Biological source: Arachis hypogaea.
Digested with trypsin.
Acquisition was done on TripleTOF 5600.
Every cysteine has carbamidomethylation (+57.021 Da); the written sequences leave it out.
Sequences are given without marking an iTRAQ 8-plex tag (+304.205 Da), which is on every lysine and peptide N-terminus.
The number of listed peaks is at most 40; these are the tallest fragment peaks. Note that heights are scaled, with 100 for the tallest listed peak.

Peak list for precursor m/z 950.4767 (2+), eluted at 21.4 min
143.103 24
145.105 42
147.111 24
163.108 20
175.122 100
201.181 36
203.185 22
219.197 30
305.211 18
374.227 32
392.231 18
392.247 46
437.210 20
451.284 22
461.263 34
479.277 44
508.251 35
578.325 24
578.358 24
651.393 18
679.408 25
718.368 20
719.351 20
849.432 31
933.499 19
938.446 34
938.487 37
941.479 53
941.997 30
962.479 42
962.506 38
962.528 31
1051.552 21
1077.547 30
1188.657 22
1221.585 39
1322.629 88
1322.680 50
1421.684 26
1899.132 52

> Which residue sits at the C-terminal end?
Arginine, written R.

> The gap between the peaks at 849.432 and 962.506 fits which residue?
Peak-to-peak difference 113.074; matches leucine or isoleucine (L/I), residue mass 113.084.

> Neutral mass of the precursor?
Result 1898.939 Da; calc: (m/z − 1.00728) × 2.

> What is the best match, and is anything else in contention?
SSVTGSDINNLAFDR 99%

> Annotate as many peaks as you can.
175.122 (y1); 437.210 (y3); 508.251 (y4); 849.432 (y7); 962.506 (y8); 1077.547 (y9); 1221.585 (y11); 1322.629 (y12); 1421.684 (y13); 392.247 (b1); 479.277 (b2); 578.358 (b3); 679.408 (b4); 938.487 (b7); 1051.552 (b8); 718.368 (y6-NH3); 461.263 (b2-H2O); 451.284 (a2); 651.393 (a4); 941.479 (parent-H2O 2+); 941.997 (parent-NH3 2+); 305.211 (tag ion)

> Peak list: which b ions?
b1, b2, b3, b4, b7 and b8.

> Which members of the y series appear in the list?
y1, y3, y4, y7, y8, y9, y11, y12 and y13.

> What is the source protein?
PUM-HD domain-containing protein (Ahy_A08g039146, A0A445BVE3), residues 422 to 436 (not unique: other genes encoding it, 1).